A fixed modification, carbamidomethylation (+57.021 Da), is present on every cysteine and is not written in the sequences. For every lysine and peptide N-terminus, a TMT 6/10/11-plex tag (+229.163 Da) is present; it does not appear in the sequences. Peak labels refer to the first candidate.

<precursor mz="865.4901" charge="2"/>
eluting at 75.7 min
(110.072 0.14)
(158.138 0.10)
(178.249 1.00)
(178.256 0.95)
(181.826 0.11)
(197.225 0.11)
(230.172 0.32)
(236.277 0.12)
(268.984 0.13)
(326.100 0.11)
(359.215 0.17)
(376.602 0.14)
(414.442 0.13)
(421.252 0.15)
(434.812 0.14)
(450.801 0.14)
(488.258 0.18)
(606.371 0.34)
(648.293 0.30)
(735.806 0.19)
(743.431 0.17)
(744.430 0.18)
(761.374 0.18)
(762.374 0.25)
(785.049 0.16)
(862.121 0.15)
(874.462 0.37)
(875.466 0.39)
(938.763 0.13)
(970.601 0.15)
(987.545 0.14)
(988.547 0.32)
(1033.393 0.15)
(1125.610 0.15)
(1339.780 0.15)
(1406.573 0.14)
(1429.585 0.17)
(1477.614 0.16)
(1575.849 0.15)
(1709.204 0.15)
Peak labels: 606.37 (y3); 743.43 (y4); 359.22 (b1); 488.26 (b2); 648.29 (b3); 761.37 (b4); 874.46 (b5); 987.55 (b6); 110.07 (Imm-H); 230.17 (cleaved tag); 875.47 (b5 13C)
Best match: EECILLHETK - 99%
Elemental formula: C70[13C]8H130N16[15N]2O23S
Monoisotopic mass: 1728.9486 Da
Error: +9.8 ppm
Species: Desulfitobacterium hafniense
Neutral mass: 1728.966 Da
Residues the ladder does not order: E8-K10

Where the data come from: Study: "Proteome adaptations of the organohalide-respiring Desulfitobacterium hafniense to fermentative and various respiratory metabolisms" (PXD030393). The sample derives from Desulfitobacterium hafniense DCB-2. Experimental condition: strain: DCB-2; material: cells; extract: OFF-Gel peptide fraction; fraction: 03. enzyme=trypsin. Spectra were recorded on Orbitrap Fusion Lumos using HCD fragmentation.